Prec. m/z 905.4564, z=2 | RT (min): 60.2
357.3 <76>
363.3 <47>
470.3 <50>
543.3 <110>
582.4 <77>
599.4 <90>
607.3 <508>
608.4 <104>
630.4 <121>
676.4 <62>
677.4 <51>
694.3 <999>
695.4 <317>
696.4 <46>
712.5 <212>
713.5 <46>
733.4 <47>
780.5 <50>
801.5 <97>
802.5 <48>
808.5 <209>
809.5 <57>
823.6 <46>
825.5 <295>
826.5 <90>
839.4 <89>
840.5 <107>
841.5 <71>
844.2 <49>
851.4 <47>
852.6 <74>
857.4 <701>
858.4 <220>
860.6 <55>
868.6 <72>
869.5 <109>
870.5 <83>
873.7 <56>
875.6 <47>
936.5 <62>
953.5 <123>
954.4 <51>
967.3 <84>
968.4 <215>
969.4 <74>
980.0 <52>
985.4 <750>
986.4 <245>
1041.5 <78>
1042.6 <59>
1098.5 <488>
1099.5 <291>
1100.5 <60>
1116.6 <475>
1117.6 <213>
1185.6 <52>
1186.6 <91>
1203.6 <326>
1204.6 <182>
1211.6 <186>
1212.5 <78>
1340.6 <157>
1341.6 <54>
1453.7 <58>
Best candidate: NELLELIQYSPM[+15.9949]SEK
Chance of being right: 0.90
Mods: oxidation on M12 | Formula: C79H128N18O28S | Error: +6.4 ppm | Share of listed intensity explained: 83% | Bonds covered: 9 of 14 | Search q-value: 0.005 | Protein's organism: Pseudomonas putida
Peak labels:
m/z 363.3: y3
m/z 607.3: y5
m/z 694.3: y6
m/z 857.4: y7
m/z 985.4: y8
m/z 1098.5: y9
m/z 1211.6: y10
m/z 1340.6: y11
m/z 1453.7: y12
m/z 357.3: b3
m/z 470.3: b4
m/z 599.4: b5
m/z 712.5: b6
m/z 825.5: b7
m/z 953.5: b8
m/z 1116.6: b9
m/z 1203.6: b10
m/z 676.4: y6-H2O
m/z 968.4: y8-NH3
m/z 582.4: b5-NH3
m/z 808.5: b7-NH3
m/z 936.5: b8-NH3
m/z 1185.6: b10-H2O
m/z 1186.6: b10-NH3
m/z 839.4: y14-H2O++ or y7-H2O
m/z 608.4: y5 13C
m/z 695.4: y6 13C
m/z 713.5: b6 13C
m/z 809.5: b7-NH3 13C
m/z 826.5: b7 13C
m/z 858.4: y7 13C
m/z 954.4: b8 13C
m/z 969.4: y8-NH3 13C
m/z 986.4: y8 13C
m/z 1099.5: y9 13C
m/z 1117.6: b9 13C
m/z 1204.6: b10 13C
m/z 1212.5: y10 13C
m/z 1341.6: y11 13C

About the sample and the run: The sample under study is from Pseudomonas putida KT2440. Sample details: strain: KT2440; material: PHA granules; medium: M63 nitrogen-limited minimal medium with 15 mM sodium octanoate; time: 24 hours; extract: sucrose gradient granule isolation. Proteolysis: trypsin. Mass spectrometer LTQ Orbitrap Velos, fragmentation CID. Low-resolution MS/MS; allow 0.5 m/z on fragment masses.